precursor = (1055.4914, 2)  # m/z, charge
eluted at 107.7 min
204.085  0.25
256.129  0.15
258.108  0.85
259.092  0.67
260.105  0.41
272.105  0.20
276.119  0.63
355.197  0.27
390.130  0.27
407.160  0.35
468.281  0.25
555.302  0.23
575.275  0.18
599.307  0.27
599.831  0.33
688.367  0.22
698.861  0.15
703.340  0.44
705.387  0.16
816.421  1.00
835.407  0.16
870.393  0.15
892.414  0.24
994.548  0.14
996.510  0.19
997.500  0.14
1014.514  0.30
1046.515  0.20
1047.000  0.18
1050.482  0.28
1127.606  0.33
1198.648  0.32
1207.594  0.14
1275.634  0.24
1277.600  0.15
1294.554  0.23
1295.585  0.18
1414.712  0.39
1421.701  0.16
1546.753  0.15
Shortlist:
1) IPSAVGYQPTLATDMGTMQE 0.90
Elemental formula: C90H144N22O32S2
Error: -3.6 ppm
Intensity explained: 63%
Bond coverage: 9 of 19
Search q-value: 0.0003
Observed mass: 2108.968 Da
Fragment annotation: 816.42 b8, 258.11 y2-H2O, 259.09 y2-NH3, 276.12 y2, 260.11 internal-MQ, 1414.71 b14, 407.16 y3, 1127.61 b11, 1198.65 b12, 1014.51 b10, 390.13 y3-NH3, 599.31 internal-PTLATD, 355.20 internal-PSAV, 468.28 b5, 1294.55 y12, 688.37 b7, 996.51 b10-H2O, 256.13 internal-PSA, 997.50 b10-NH3

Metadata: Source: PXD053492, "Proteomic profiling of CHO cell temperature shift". The specimen is from Cricetulus griseus. Recorded for this sample: strain: CHO-K1 (monoclonal antibody producing); material: cells; medium: SFM-II; treatment: temperature shift to 31 °C. Proteolytic enzyme: trypsin. Instrument: Orbitrap Eclipse (fragmentation by HCD).